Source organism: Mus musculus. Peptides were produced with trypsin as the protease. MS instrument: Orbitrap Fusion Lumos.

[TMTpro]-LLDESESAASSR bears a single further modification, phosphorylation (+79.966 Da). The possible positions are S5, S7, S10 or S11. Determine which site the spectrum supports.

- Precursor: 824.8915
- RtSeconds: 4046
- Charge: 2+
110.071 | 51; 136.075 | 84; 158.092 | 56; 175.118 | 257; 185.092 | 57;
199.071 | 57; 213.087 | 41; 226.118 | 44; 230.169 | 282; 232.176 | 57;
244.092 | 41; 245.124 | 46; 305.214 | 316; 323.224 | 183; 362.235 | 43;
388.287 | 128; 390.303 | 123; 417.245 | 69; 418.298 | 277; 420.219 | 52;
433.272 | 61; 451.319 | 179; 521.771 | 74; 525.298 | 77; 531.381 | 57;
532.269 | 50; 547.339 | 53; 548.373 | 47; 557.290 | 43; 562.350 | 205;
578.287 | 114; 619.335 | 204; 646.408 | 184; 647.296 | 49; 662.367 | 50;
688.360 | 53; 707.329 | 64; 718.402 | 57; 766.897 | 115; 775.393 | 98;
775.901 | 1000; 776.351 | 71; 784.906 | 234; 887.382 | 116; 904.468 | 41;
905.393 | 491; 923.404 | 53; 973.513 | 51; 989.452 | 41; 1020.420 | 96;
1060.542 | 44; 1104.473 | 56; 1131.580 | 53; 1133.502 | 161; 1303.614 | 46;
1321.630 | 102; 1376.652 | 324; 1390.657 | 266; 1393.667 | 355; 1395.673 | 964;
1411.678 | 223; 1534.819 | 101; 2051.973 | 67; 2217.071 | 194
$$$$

The modification is placed on S5, which gives [TMTpro]-LLDES[Phospho]ESAASSR. Fits S5, not S7: y6 at 578.287 and y7 at 707.329. Putting the modification on S5 matches y4 at 420.219, y6 at 578.287 and y7 at 707.329; putting it on S10 does not. Compatible with y4 at 420.219, y6 at 578.287 and y7 at 707.329: S5. Not compatible: S11.

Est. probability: 99%
Peak labels:
- prec-H3PO4 2+, 775.90
- y9-H3PO4, 905.39
- whole tag, 305.21
- b1, 418.30
- y1, 175.12
- b3, 646.41
- y11-H3PO4, 1133.50
- a1, 390.30
- y6, 578.29
- y10-H3PO4, 1020.42
- y8-H3PO4, 776.35
- y7, 707.33
- b2, 531.38
- y1-NH3, 158.09
- b8-H3PO4, 1131.58
- y4, 420.22
- b6-H3PO4, 973.51
- y2-NH3, 245.12
- b7-H3PO4, 1060.54